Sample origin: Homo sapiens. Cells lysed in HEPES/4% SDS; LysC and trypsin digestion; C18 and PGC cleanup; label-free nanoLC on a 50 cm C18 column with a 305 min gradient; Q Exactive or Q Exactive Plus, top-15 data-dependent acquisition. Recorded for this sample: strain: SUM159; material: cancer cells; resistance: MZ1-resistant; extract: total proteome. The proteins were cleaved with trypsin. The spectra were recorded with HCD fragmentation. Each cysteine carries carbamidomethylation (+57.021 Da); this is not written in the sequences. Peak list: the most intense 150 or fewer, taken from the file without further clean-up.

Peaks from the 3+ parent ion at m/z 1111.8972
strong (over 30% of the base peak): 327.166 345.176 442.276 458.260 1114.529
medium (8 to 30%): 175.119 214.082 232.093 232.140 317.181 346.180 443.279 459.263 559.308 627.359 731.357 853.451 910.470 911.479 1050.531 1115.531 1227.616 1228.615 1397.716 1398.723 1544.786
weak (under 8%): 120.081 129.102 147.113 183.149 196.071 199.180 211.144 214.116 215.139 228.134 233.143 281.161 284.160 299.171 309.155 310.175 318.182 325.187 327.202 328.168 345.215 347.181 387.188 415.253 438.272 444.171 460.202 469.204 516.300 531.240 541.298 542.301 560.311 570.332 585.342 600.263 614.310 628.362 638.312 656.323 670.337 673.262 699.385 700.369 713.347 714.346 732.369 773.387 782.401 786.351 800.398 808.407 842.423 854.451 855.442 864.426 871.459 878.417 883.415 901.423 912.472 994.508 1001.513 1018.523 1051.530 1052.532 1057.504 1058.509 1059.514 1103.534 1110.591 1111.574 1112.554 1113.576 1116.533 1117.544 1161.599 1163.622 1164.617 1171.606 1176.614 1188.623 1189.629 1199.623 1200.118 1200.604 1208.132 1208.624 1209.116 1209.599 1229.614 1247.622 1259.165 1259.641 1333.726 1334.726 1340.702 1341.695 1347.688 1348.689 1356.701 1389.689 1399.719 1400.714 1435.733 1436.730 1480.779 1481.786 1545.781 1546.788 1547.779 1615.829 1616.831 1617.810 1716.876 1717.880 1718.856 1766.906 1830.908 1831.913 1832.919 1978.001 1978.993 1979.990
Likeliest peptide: [Carbamyl]-STLITDGSTPINLFNTAFGLLGM[Oxidation]GPEGQPLGR (0.90)
Modifications: carbamylation on the N-terminus and oxidation on M23
Intensity explained: 82%
Source protein: Major vault protein (MVP, Q14764)
Location: 829-860
Neutral mass: 3332.670 Da
Fragment matches: 175.119 is y1, 232.140 is y2, 442.276 is y4, 570.332 is y5, 627.359 is y6, 853.451 is y8, 910.470 is y9, 1057.504 is y10, 1114.529 is y11, 1227.616 is y12, 614.310 is y12²⁺, 1340.702 is y13, 1397.716 is y14, 1544.786 is y15, 1615.829 is y16, 1716.876 is y17, 1830.908 is y18, 1208.132 is y23²⁺, 232.093 is b2, 345.176 is b3, 458.260 is b4, 559.308 is b5, 731.357 is b7, 1356.701 is b13, 1617.810 is b15, 1718.856 is b16, 1050.531 is y11-CH4SO, 1163.622 is y12-CH4SO, 1209.599 is y12-H2O, 1333.726 is y14-CH4SO, 1480.779 is y15-CH4SO, 1766.906 is y18-CH4SO, 1199.623 is y23-NH3²⁺, 214.082 is b2-H2O, 327.166 is b3-H2O, 541.298 is b5-H2O, 656.323 is b6-H2O, 713.347 is b7-H2O, 901.423 is b9-H2O, 317.181 is a3, 183.149 is internal PI-CO, 211.144 is internal PI, 215.139 is internal TL, 228.134 is internal IN, 318.182 is internal FGL, 325.187 is internal PIN, 387.188 is internal ITDG, 438.272 is internal PINL, 585.342 is internal PINLF, 699.385 is internal PINLFN, 120.081 is Imm-F, 233.143 is y2 isotope, 328.168 is b3-H2O isotope, 346.180 is b3 isotope, 347.181 is b3 2nd isotope, 443.279 is y4 isotope, 459.263 is b4 isotope, 542.301 is b5-H2O isotope, 560.311 is b5 isotope, 628.362 is y6 isotope, 714.346 is b7-H2O isotope, 854.451 is y8 isotope, 911.479 is y9 isotope, 1051.530 is y11-CH4SO isotope, 1052.532 is y11-CH4SO 2nd isotope, 1058.509 is y10 isotope, 1059.514 is y10 2nd isotope, 1115.531 is y11 isotope, 1116.533 is y11 2nd isotope, 1117.544 is y11 3rd isotope, 1164.617 is y12-CH4SO isotope, 1200.118 is y23-NH3²⁺ isotope, 1208.624 is y23²⁺ isotope, 1209.116 is y23²⁺ 2nd isotope, 1228.615 is y12 isotope, 1229.614 is y12 2nd isotope, 1334.726 is y14-CH4SO isotope, 1341.695 is y13 isotope, 1398.723 is y14 isotope, 1399.719 is y14 2nd isotope, 1400.714 is y14 3rd isotope, 1481.786 is y15-CH4SO isotope, 1545.781 is y15 isotope, 1546.788 is y15 2nd isotope, 1547.779 is y15 3rd isotope, 1616.831 is y16 isotope, 1717.880 is y17 isotope, 1831.913 is y18 isotope, 1832.919 is y18 2nd isotope